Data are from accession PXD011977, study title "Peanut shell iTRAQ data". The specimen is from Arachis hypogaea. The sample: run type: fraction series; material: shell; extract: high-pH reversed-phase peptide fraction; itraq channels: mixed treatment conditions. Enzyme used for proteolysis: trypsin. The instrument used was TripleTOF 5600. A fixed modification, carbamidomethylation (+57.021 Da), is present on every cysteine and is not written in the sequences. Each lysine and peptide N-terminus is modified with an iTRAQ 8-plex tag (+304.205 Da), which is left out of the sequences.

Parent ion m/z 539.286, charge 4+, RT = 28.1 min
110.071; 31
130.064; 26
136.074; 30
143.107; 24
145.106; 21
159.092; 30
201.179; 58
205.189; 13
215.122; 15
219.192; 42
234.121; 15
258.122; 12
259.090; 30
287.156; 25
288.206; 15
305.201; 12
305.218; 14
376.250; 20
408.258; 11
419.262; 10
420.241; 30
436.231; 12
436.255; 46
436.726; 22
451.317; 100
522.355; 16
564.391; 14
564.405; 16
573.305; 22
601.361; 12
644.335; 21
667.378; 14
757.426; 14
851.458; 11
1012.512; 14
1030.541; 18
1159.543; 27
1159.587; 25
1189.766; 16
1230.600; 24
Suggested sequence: MHALDTGEAVNFLK
Reliability: 99%
Elemental formula: C82[13C]14H156N24[15N]2O27S
Calculated mass: 2153.1764 Da
Intensity explained: 41%
Bond coverage: 9 of 13
Measured neutral mass: 2153.115 Da
Order not shown by the fragments: A3-L4, T6-G7, V10-F12
Interpreted peaks: 451.317 = y1, 564.405 = y2, 436.255 = b1, 573.305 = b2, 287.156 = b2²⁺, 757.426 = b4, 436.726 = b5²⁺, 1030.541 = b7, 1159.587 = b8, 1230.600 = b9, 851.458 = y13-NH3²⁺, 1012.512 = b7-H2O, 408.258 = a1, 110.071 = imm H